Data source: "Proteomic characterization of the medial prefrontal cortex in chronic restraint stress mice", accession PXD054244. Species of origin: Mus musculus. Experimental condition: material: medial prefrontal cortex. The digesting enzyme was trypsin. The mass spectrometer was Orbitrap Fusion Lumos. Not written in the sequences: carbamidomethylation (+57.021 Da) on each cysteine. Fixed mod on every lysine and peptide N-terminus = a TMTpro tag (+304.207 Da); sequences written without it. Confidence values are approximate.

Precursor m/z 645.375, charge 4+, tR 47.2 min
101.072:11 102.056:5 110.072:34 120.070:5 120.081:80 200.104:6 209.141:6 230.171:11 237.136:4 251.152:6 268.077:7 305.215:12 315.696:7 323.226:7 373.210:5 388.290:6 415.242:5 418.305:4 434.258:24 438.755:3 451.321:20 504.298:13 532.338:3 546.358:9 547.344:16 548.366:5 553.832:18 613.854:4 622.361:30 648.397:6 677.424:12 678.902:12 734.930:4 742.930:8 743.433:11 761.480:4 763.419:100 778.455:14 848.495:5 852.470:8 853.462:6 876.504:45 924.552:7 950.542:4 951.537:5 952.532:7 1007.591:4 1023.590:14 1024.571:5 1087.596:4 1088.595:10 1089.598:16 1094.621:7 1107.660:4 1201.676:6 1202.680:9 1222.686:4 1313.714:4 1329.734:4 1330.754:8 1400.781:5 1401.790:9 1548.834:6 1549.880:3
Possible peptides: {"EITDLFAQLHVSSRPEK": 0.90}
Monoisotopic mass: 2577.4412 Da
Intensity explained: 72%
Bonds covered: 13 of 16
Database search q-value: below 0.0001
From protein: Protein FAM114A2 (Fam114a2, Q8VE88)
Protein's organism: Mus musculus
Assigned peaks: 451.321 is y1 | 677.424 is y3 | 1007.591 is y6 | 504.298 is y6^2 | 553.832 is y7^2 | 622.361 is y8^2 | 415.242 is y8^3 | 678.902 is y9^2 | 742.930 is y10^2 | 778.455 is y11^2 | 434.258 is b1 | 547.344 is b2 | 648.397 is b3 | 763.419 is b4 | 876.504 is b5 | 1023.590 is b6 | 1094.621 is b7 | 1222.686 is b8 | 951.537 is b14^2 | 613.854 is y8-NH3^2 | 200.104 is int(AQ) | 209.141 is int(HV-CO) | 237.136 is int(HV) | 251.152 is int(LH) | 101.072 is immonium Q | 102.056 is immonium E | 110.072 is immonium H | 120.081 is immonium F | 305.215 is whole tag | 743.433 is y10^2 13C